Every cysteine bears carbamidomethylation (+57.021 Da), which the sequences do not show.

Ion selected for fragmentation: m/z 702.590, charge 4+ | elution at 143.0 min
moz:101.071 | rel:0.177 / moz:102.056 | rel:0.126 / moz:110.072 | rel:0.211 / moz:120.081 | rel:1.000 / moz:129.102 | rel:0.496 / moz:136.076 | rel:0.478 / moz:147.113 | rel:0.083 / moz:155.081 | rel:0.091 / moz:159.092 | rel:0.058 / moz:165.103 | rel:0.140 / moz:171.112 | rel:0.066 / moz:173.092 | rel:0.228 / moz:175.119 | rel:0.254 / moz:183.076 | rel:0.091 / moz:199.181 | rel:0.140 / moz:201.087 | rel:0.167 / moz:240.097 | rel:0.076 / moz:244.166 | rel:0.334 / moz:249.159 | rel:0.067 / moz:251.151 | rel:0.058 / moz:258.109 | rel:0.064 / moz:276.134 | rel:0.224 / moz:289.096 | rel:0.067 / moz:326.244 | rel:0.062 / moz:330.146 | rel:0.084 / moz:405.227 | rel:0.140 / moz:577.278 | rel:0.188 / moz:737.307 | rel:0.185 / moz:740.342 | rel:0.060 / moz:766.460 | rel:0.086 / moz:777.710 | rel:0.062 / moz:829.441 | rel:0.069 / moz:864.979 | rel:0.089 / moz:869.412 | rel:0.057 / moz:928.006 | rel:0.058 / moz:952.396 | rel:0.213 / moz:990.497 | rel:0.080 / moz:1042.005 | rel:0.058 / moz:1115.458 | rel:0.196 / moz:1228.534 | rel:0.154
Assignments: Imm-Q 101.071, a1 102.056, Imm-F 120.081, Imm-Y 136.076, a2 173.092, y1 175.119, b2-H2O 183.076, b2 201.087, FQ internal 276.134, QC internal 289.096, b3-H2O 330.146, y3 405.227, y5 577.278, y6 737.307, y20^3+ 777.710, y22^3+ 869.412, y8 952.396, y9 1115.458, y10 1228.534
Best hit: EAFQLFDRTGDGKILYSQCGDVMR as its M+1 isotope 90%
Modified residues: only the fixed ones
Elemental formula: C121H188N34O39S2
Cleavages seen: 9 of 23

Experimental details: Sample origin: Homo sapiens. Sample details: material: peripheral blood mononuclear cells; treatment: inflammatory stimulation plus dexamethasone; extract: cytoplasmic proteins. Proteins were cut into peptides with trypsin. Dissociation method: HCD.